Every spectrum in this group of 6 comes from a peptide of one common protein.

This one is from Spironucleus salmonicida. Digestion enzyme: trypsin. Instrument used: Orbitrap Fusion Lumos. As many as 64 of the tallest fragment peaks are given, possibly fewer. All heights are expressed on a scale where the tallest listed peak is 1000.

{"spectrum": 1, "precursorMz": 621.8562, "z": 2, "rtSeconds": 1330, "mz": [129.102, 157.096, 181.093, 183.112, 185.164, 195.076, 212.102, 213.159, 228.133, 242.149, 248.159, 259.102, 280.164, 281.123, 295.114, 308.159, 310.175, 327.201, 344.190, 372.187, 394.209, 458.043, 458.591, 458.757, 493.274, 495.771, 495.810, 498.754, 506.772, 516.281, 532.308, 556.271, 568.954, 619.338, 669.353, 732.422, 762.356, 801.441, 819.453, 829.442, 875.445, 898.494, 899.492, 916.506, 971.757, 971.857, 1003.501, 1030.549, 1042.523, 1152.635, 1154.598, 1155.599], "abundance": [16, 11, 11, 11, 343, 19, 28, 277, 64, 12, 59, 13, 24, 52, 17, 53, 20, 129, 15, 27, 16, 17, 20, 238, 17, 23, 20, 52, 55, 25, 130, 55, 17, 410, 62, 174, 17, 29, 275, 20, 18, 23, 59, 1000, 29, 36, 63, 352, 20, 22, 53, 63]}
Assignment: VLNPSISGNITK
Match probability: 99%
Annotated peaks: 916.51 = y9, 619.34 = y6, 1030.55 = y10, 185.16 = a2, 213.16 = b2, 819.45 = y8, 458.76 = y9(2+), 732.42 = y7, 532.31 = y5, 327.20 = b3, 228.13 = internal-LN, 248.16 = y2, 556.27 = internal-PSISGN, 506.77 = y10-H2O(2+), 801.44 = y8-H2O, 212.10 = internal-NP, 372.19 = internal-ISGN, 898.49 = y9-H2O, 310.18 = y6(2+), 493.27 = b5-H2O, 129.10 = y1-H2O, 259.10 = internal-SGN

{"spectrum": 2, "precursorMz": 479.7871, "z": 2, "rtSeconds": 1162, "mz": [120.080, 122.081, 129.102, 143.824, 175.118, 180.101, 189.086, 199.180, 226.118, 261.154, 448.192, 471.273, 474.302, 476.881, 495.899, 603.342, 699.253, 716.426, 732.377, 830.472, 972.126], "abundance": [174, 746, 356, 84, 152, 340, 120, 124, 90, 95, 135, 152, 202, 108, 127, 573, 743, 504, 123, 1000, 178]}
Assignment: KNIESVLR
Match probability: 99%
Annotated peaks: 830.47 = y7, 603.34 = y5, 716.43 = y6, 474.30 = y4, 471.27 = precursor-NH3(2+), 175.12 = y1, 226.12 = b2-NH3

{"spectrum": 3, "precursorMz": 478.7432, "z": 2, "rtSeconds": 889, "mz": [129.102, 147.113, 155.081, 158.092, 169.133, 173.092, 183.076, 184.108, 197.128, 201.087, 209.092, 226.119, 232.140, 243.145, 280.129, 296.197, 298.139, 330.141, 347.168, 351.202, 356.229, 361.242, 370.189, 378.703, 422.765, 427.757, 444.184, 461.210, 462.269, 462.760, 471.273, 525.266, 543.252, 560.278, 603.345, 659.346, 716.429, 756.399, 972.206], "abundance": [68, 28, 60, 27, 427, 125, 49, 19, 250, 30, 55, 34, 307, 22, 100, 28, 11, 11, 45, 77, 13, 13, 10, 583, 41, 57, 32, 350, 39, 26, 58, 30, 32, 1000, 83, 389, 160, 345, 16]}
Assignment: EAPVVNDGR
Match probability: 99%
Annotated peaks: 560.28 = y5, 378.70 = y7(2+), 169.13 = internal-PV-CO, 659.35 = y6, 461.21 = y4, 756.40 = y7, 232.14 = y2, 197.13 = internal-PV, 173.09 = a2, 280.13 = b3-H2O, 183.08 = b2-H2O, 347.17 = y3, 444.18 = y4-NH3, 543.25 = y5-NH3, 525.27 = internal-PVVND, 201.09 = b2, 296.20 = internal-PVV, 158.09 = y1-NH3, 298.14 = b3, 330.14 = y3-NH3, 370.19 = y7-NH3(2+)

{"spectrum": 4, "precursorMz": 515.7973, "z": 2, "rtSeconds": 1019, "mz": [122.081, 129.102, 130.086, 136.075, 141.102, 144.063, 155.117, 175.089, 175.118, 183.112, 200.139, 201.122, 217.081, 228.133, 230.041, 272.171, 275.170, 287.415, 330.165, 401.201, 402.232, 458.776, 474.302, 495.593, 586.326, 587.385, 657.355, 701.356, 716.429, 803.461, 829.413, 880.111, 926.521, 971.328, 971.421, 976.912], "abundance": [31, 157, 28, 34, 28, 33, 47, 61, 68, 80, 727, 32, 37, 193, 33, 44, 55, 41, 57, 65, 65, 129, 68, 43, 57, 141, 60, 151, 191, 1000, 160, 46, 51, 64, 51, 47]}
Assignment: NLSEIAKGAK
Match probability: 99%
Annotated peaks: 803.46 = y8, 200.14 = a2, 228.13 = b2, 716.43 = y7, 129.10 = y1-H2O, 587.39 = y6, 458.78 = y9(2+), 474.30 = y5, 401.20 = internal-SEIA, 402.23 = y8(2+), 330.17 = internal-LSE, 275.17 = y3, 217.08 = internal-SE, 201.12 = y2-NH3, 130.09 = y1-NH3

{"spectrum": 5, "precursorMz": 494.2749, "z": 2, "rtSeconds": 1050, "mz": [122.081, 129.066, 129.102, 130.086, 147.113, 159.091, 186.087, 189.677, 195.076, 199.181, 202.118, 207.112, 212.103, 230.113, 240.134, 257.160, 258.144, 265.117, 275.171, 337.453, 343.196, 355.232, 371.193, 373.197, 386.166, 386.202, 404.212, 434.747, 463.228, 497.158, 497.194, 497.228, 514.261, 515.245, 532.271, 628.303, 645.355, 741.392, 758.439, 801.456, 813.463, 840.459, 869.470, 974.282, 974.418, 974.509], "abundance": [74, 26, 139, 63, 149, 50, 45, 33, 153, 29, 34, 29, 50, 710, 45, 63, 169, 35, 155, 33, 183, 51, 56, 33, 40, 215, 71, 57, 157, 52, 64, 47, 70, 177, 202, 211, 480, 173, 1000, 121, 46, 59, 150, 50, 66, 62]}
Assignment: TQLLQEQK
Match probability: 99%
Annotated peaks: 758.44 = y6, 230.11 = b2, 645.36 = y5, 386.20 = y3-H2O, 532.27 = y4, 343.20 = b3, 515.25 = y4-NH3, 258.14 = y2-NH3, 275.17 = y2, 869.47 = y7-NH3, 147.11 = y1, 129.10 = y1-H2O, 404.21 = y3, 514.26 = y4-H2O, 257.16 = y2-H2O, 130.09 = y1-NH3, 434.75 = y7-H2O(2+), 371.19 = internal-LQE, 355.23 = internal-QLL, 212.10 = b2-H2O, 386.17 = internal-QEQ, 202.12 = a2

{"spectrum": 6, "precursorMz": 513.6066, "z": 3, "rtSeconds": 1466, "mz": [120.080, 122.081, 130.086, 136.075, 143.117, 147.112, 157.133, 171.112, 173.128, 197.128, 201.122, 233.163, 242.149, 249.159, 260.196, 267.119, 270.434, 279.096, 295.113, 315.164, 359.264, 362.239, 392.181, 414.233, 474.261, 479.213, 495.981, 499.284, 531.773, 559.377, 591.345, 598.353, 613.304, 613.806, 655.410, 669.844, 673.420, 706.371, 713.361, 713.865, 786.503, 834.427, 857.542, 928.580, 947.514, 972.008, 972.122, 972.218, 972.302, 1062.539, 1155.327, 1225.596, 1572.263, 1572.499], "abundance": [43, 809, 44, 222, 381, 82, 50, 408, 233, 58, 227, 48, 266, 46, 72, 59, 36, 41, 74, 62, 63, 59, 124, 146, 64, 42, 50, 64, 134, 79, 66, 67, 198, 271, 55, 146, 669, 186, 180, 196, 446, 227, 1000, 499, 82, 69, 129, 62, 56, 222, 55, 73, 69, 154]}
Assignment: LSLYDLQDTQSKK
Match probability: 99%
Annotated peaks: 613.81 = y10(2+) iso1, 173.13 = a2, 201.12 = b2, 834.43 = y7, 1062.54 = y9, 136.08 = imm Y, 613.30 = y10(2+), 713.87 = y12(2+) iso1, 706.37 = y6, 713.36 = y12(2+), 669.84 = y11(2+), 531.77 = y9(2+), 392.18 = internal-LYD, 947.51 = y8, 147.11 = y1, 1225.60 = y10, 591.35 = y5, 474.26 = y8(2+), 362.24 = y3, 130.09 = y1-NH3, 479.21 = internal-SLYD

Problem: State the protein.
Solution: Intraflagellar transport protein 122 (SS50377_16101, V6LHS2).